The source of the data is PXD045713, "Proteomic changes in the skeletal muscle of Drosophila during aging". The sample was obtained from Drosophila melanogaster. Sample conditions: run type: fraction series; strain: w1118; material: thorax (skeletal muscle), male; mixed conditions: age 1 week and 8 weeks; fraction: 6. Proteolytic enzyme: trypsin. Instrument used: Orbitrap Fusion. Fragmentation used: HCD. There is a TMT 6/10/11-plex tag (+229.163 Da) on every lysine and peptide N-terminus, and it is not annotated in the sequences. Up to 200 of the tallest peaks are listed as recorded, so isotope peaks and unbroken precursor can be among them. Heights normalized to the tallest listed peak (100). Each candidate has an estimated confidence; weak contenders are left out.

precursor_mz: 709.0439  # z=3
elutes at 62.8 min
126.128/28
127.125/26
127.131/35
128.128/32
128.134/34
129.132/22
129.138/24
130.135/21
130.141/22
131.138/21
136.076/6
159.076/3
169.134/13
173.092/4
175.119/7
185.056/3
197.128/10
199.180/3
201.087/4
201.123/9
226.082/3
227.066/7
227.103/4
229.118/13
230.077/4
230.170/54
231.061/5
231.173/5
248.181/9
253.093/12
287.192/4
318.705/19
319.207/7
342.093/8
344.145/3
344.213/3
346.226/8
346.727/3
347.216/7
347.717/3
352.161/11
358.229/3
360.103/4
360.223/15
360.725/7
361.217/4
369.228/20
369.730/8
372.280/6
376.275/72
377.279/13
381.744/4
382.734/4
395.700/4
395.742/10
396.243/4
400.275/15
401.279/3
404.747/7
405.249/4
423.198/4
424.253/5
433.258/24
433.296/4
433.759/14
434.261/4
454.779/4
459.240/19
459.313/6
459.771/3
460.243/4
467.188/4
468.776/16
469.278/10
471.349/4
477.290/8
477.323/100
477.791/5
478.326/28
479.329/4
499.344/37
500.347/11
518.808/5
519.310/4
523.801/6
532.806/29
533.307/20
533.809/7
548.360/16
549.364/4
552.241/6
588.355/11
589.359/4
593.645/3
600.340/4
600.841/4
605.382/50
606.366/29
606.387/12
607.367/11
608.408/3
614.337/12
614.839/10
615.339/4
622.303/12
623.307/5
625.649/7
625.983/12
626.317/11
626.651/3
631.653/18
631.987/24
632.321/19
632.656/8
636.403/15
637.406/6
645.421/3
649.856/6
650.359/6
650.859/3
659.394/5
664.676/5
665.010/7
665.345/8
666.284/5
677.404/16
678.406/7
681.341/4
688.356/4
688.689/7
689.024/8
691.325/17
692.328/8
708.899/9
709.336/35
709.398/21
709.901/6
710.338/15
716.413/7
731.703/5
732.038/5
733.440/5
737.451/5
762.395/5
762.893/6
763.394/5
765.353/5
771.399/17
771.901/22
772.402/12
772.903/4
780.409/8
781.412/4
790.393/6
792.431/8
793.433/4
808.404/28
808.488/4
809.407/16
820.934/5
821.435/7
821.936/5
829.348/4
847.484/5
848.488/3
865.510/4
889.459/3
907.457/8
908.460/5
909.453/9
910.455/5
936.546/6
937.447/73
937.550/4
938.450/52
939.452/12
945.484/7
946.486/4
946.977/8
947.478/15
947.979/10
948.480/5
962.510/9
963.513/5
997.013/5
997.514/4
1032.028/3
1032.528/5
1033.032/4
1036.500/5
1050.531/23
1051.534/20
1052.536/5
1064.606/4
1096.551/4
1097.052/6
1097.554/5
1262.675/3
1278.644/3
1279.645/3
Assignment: NDYSVELIDNQGATK
Chance of being right: 0.99
Precursor error: -0.3 ppm; Matched intensity: 47%; Bond coverage: 13 of 14; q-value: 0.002; Measured neutral mass: 2124.110 Da; Residues the ladder does not order: S4-V5
Peak assignments: 126.128 is reporter | 127.125 is reporter | 127.131 is reporter | 128.128 is reporter | 128.134 is reporter | 129.132 is reporter | 129.138 is reporter | 130.135 is reporter | 130.141 is reporter | 131.138 is reporter | 136.076 is immonium Y | 230.170 is whole tag | 231.173 is whole tag isotope | 344.213 is b1 | 376.275 is y1 | 377.279 is y1 isotope | 459.240 is b2 | 459.313 is y2-18 | 460.243 is b2 isotope | 477.323 is y2 | 478.326 is y2 isotope | 479.329 is y2 2nd isotope | 548.360 is y3 | 549.364 is y3 isotope | 588.355 is y4-17 | 589.359 is y4-17 isotope | 605.382 is y4 | 606.387 is y4 isotope | 622.303 is b3 | 623.307 is b3 isotope | 691.325 is b4-18 | 692.328 is b4-18 isotope | 716.413 is y5-17 | 733.440 is y5 | 780.409 is a5 | 781.412 is a5 isotope | 790.393 is b5-18 | 808.404 is b5 | 809.407 is b5 isotope | 847.484 is y6 | 848.488 is y6 isotope | 909.453 is a6 | 910.455 is a6 isotope | 937.447 is b6 | 938.450 is b6 isotope | 939.452 is b6 2nd isotope | 945.484 is y7-17 | 946.486 is y7-17 isotope | 962.510 is y7 | 963.513 is y7 isotope | 1032.528 is b7-18 | 1050.531 is b7 | 1051.534 is b7 isotope | 1052.536 is b7 2nd isotope | 1278.644 is b9 | 1279.645 is b9 isotope